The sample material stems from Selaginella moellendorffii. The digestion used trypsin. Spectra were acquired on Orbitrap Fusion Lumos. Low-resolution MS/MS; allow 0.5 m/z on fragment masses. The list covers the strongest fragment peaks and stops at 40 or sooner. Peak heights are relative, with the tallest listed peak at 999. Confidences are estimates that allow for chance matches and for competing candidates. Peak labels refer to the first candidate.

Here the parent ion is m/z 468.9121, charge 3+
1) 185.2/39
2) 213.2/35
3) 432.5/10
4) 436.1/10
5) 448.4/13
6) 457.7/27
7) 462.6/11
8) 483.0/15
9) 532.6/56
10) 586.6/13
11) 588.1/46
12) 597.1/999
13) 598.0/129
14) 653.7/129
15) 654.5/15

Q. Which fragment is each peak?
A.
532.6: y10^2
597.1: y11^2
653.7: y12^2
213.2: b2
457.7: b9^2
185.2: a2

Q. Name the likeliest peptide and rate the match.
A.
#1 VIEVTGEKGEESK, 99%

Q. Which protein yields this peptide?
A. Elongation factor Tu (SELMODRAFT_236411, D8T8L9), residues 348 to 360 (not unique: other genes encoding it, 1).

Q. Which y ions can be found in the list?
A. y10, y11 and y12.

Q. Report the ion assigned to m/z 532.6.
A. Peak m/z 532.6 -> y10^2: the last 10 residues (VTGEKGEESK), charge 2+.